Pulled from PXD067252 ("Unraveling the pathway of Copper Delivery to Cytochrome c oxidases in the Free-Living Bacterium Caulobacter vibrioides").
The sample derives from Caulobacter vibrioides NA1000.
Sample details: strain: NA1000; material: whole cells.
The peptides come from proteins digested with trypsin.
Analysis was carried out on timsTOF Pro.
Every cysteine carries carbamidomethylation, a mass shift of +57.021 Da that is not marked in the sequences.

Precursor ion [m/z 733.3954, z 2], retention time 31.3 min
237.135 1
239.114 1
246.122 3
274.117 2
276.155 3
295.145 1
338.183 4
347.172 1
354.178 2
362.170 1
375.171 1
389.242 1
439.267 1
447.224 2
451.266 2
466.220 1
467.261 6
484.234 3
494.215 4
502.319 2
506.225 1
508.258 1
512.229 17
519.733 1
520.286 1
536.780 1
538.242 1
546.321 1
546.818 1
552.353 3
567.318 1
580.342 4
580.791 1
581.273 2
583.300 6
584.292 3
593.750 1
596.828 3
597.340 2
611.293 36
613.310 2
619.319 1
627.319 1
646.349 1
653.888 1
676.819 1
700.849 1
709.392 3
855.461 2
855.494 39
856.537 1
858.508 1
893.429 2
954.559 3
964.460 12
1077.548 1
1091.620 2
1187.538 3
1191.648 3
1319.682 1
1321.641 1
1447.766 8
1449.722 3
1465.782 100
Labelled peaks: y2 +EK = 276.16; y3 +L = 389.24; y4 +L = 502.32; y9 = 855.49; y10 +V = 954.56; y11 +H = 1091.62; y11²⁺ = 546.32; y12²⁺ +T = 596.83; b2 +CL = 274.12; b3 +T = 375.17; b4 +H = 512.23; b5 +V = 611.29; b9 = 893.43; b9²⁺ = 447.22; b10 +A = 964.46; b11 +L = 1077.55; b13 +LE = 1319.68; b4-H2O = 494.22; a3 = 347.17; a4 = 484.23; a5 = 583.30; precursor = 1465.78; int. HV = 237.14; int. TH = 239.11; int. THV = 338.18; int. PGGAA = 354.18; int. LTHV = 451.27; int. PGGAAL = 467.26
Suggested sequence: CLTHVPGGAALLEK
Chance of being right: 0.99
Chemical formula: C64H108N18O19S
Bonds covered: 9 of 13
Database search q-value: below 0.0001
Organism: Caulobacter vibrioides
Observed mass: 1464.776 Da